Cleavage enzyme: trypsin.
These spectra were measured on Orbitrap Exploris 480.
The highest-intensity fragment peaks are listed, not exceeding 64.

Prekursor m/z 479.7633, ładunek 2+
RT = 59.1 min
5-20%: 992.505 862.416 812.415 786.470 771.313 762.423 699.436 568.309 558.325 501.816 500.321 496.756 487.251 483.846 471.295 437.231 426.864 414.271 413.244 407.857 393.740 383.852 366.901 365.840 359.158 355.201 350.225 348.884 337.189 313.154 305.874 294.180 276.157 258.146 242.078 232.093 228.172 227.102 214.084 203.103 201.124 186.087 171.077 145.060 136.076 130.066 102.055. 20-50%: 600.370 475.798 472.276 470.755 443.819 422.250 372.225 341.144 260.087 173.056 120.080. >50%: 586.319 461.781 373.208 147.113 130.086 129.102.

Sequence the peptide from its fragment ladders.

With m/z 479.7633 and charge 2+, the precursor has a neutral mass of 957.512 Da.

The y series is read from the C-terminus and starts from water plus a proton (19.018):
y1 147.113: +128.095 = K
y2 276.157: +129.044 = E
y3 373.208: +97.051 = P
y4 472.276: +99.068 = V
y5 600.370: +128.094 = K
y6 699.436: +99.066 = V
y7 786.470: +87.034 = S
Step from the last y ion to MH+: 172.05 = a gap (could be D + G, in either order)

b-ion ladder, read starting at the N-terminus, from a single proton (1.007):
b2 173.056: +172.049 = a gap (could be D + G, in either order)
b3 260.087: +87.031 = S
b4 359.158: +99.071 = V
b5 487.251: +128.093 = K
b6 586.319: +99.068 = V
b8 812.415: +226.096 = a gap (could be E + P, in either order)
End of the b ladder to MH+ - H2O: 128.09 = K

Reading, N- to C-terminus: (172.049 Da)SVKVPEK (unresolved stretches are given as masses).

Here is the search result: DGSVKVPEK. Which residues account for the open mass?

The gap of 172.049 is DG, calculated 172.048.
The whole peptide comes to 957.513 Da, against 957.512 measured.

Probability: 99%
Annotation:
102.055  imm E
129.102  y1-18
130.086  y1-17
145.060  a2
147.113  y1
173.056  b2
227.102  internal-PE
228.172  internal-VK
232.093  a3
242.078  b3-18
258.146  y2-18
260.087  b3
276.157  y2
341.144  b4-18
350.225  y6(2+)
355.201  y3-18
359.158  b4
372.225  internal-GSVK
373.208  y3
393.740  y7(2+)
413.244  y8-18(2+)
414.271  internal-SVKV
422.250  y8(2+)
470.755  precursor-18(2+)
472.276  y4
487.251  b5
558.325  a6
568.309  b6-18
586.319  b6
600.370  y5
699.436  y6
786.470  y7
812.415  b8